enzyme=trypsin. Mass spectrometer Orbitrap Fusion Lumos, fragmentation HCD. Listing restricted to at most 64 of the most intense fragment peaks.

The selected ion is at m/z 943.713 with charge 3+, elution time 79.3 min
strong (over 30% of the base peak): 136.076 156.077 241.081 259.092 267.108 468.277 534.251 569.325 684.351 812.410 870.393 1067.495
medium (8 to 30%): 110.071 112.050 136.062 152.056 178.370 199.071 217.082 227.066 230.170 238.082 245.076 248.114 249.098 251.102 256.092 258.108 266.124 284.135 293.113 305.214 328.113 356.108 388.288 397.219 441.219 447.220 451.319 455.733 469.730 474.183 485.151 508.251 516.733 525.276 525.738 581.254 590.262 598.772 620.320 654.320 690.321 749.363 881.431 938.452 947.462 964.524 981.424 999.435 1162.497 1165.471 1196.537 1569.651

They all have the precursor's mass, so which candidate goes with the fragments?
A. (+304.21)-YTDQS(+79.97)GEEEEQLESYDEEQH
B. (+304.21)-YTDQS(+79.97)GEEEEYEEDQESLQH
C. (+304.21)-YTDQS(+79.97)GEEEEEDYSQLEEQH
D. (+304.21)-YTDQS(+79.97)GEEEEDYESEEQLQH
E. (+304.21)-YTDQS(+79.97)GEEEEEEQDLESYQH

Choice D ((+304.21)-YTDQS(+79.97)GEEEEDYESEEQLQH).

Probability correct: 99%
Explained peaks: 110.07 [imm. H] | 136.08 [imm. Y] | 156.08 [y1] | 199.07 [TD-H2O internal] | 217.08 [TD internal] | 227.07 [ED-H2O internal] | 241.08 [EE-H2O internal] | 245.08 [ED internal] | 258.11 [EQ internal] | 259.09 [EE internal] | 266.12 [y2-H2O] | 267.11 [y2-NH3] | 284.14 [y2] | 293.11 [YE internal] | 305.21 [intact tag] | 397.22 [y3] | 468.28 [b1] | 474.18 [SEEQ internal] | 508.25 [y4-NH3] | 525.28 [y4] | 569.33 [b2] | 654.32 [y5] | 684.35 [b3] | 812.41 [b4] | 870.39 [y7] | 881.43 [b5-H3PO4] | 938.45 [b6-H3PO4] | 981.42 [y8-H2O] | 999.44 [y8] | 1067.50 [b7-H3PO4] | 1162.50 [y9] | 1165.47 [b7] | 1196.54 [b8-H3PO4] | 1569.65 [b11-H3PO4]